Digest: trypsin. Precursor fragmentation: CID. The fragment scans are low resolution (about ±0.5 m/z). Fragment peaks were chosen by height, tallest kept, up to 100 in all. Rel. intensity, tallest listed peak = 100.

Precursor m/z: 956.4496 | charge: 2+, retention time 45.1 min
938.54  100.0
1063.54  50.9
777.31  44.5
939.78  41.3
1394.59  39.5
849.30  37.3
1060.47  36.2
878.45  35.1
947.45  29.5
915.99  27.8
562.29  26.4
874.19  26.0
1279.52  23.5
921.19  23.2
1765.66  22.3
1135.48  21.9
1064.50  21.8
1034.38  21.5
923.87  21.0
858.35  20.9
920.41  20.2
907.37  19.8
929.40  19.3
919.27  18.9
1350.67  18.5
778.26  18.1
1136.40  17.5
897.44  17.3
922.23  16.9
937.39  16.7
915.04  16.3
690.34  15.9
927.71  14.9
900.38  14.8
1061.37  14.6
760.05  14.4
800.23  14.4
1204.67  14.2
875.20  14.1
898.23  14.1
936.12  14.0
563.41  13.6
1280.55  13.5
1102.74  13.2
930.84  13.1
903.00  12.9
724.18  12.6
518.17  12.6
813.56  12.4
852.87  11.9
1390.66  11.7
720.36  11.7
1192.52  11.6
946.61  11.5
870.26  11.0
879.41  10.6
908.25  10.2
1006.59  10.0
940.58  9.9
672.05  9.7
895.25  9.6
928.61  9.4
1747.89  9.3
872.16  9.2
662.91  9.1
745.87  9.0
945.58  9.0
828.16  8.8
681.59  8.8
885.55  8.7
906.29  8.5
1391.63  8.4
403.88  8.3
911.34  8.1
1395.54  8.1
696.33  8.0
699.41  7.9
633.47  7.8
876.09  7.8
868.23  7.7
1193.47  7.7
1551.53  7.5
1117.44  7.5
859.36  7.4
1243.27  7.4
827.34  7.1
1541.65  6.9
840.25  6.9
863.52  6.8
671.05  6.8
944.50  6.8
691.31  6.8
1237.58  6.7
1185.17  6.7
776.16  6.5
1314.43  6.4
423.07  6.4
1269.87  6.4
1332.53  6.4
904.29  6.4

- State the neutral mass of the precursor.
  Take the m/z, subtract 1.00728, multiply what remains by 2, and you get 1910.885 Da.

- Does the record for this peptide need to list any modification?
  Modifications to report: none.

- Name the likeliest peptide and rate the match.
  - AADLFDSEGQTSQSNTIK: very strong, 99%

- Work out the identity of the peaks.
  1063.54 is y10+ | 777.31 is y7+ | 1394.59 is y13+ | 849.30 is b8+ | 878.45 is y8+ | 947.45 is parent-H2O++ | 562.29 is y5+ | 1279.52 is y12+ | 1765.66 is b17+ | 1135.48 is b11+ | 1064.50 is y10+ iso1 | 1034.38 is b10+ | 1350.67 is b13+ | 778.26 is y7+ iso1 | 1136.40 is b11+ iso1 | 690.34 is y6+ | 1280.55 is y12+ iso1 | 518.17 is b5+ | 720.36 is b7+ | 1192.52 is y11+ | 879.41 is y8+ iso1 | 1006.59 is y9+ | 885.55 is y16++ | 906.29 is b9+ | 1395.54 is y13+ iso1 | 1193.47 is y11+ iso1 | 1551.53 is b15+ | 1117.44 is b11-H2O+ | 1541.65 is y14+ | 691.31 is y6+ iso1 | 1332.53 is b13-H2O+

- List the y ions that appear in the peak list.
  y5, y6, y7, y8, y9, y10, y11, y12, y13, y14 and y16.

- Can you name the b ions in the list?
  b5, b7, b8, b9, b10, b11, b13, b15 and b17.